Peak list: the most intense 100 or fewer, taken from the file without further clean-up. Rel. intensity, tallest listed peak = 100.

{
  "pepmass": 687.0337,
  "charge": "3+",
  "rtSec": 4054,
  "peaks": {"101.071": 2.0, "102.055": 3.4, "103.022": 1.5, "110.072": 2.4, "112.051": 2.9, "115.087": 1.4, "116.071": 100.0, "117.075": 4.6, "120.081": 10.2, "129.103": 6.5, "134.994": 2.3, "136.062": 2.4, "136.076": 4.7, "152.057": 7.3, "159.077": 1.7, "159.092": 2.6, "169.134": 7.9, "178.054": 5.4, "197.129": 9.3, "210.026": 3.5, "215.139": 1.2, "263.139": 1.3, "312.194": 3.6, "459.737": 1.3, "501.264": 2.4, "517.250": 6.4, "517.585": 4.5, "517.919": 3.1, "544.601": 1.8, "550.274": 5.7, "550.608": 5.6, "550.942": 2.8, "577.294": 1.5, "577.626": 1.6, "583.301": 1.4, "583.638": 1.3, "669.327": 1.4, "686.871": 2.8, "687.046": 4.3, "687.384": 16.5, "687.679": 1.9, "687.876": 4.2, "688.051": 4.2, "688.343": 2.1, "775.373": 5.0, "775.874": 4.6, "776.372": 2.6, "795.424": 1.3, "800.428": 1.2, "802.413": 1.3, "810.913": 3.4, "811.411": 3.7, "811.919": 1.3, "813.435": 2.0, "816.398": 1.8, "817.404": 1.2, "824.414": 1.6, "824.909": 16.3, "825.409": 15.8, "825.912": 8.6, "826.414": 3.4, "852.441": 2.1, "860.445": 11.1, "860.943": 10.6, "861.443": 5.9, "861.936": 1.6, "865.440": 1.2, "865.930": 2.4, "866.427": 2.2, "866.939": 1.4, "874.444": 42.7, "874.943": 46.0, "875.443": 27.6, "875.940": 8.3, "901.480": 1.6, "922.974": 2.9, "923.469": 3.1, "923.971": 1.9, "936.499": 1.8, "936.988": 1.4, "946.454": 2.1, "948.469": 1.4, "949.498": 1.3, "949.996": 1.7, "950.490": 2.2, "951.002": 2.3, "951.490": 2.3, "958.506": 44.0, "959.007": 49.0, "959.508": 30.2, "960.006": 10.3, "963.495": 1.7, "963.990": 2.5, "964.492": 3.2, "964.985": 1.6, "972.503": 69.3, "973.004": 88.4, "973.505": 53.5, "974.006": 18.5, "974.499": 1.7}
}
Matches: {"TGWRPGSGFTNTMRVVPVP": 0.99}
Mods: none | Formula: C92H143N27O25S | Calculated monoisotopic mass: 2058.0469 Da | Backbone bonds with an ion: 8 of 18 | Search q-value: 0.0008 | From protein: Pyruvate kinase PKM (PKM, P14618) | Termini: one end was not made by the enzyme | Residues whose order the peaks leave open: T1-G2, W3-R4, P5-F9, T10-R14
Annotation: 116.07 y1 | 117.08 y1 isotope | 120.08 imm F | 159.08 b2 | 159.09 imm W | 197.13 y2-H2O | 215.14 y2 | 312.19 y3 | 501.26 b4 | 775.37 b14 2+ | 775.87 b14 2+ isotope | 776.37 b14 2+ 2nd isotope | 816.40 b15-NH3 2+ | 824.91 b15 2+ | 825.41 b15 2+ isotope | 825.91 b15 2+ 2nd isotope | 826.41 b15 2+ 3rd isotope | 865.44 b16-H2O 2+ | 865.93 b16-NH3 2+ | 866.43 b16-NH3 2+ isotope | 874.44 b16 2+ | 874.94 b16 2+ isotope | 875.44 b16 2+ 2nd isotope | 875.94 b16 2+ 3rd isotope | 922.97 b17 2+ | 923.47 b17 2+ isotope | 923.97 b17 2+ 2nd isotope | 946.45 b9 | 963.50 b18-H2O 2+ | 963.99 b18-NH3 2+ | 964.49 b18-NH3 2+ isotope | 964.99 b18-NH3 2+ 2nd isotope | 972.50 b18 2+ | 973.00 b18 2+ isotope | 973.51 b18 2+ 2nd isotope | 974.01 b18 2+ 3rd isotope

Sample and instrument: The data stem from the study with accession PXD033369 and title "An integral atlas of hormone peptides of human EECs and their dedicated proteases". The biological source of the sample is Homo sapiens. Recorded for this sample: genotype: PCSK1 knockout. Digestion enzyme: trypsin. MS/MS acquired on Orbitrap Exploris 480.